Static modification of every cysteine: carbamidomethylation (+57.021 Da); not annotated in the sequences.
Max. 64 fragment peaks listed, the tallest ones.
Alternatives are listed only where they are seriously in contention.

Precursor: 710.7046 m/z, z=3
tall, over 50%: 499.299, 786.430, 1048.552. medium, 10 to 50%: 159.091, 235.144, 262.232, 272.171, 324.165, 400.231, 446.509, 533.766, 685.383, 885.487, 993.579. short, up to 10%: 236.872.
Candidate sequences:
  GDINQVEQVVYVTWVQPR [90%]
Calculated monoisotopic mass: 2129.0906 Da | Share of listed intensity explained: 79% | Protein: 26S proteasome non-ATPase regulatory subunit 13 (rpn-9, Q22253) | Position in protein: 331-348 | Species: Caenorhabditis elegans | Precursor neutral mass: 2129.092 Da | Order taken from the database: G1-V10, P17-R18
Fragment matches: 272.171 (y2) | 400.231 (y3) | 499.299 (y4) | 685.383 (y5) | 786.430 (y6) | 885.487 (y7) | 1048.552 (y8) | 159.091 (W immonium)

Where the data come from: Sampled organism(s): Caenorhabditis elegans. Conditions of this sample: material: whole worm lysate, RNA bait pulldown; time: gravid adult; medium: NGM plates with E. coli HB101. Digestion was done with trypsin. The mass spectrometer used for acquisition was Q Exactive. Multiply charged fragments may be listed at their singly charged m/z, since the data were charge-deconvoluted.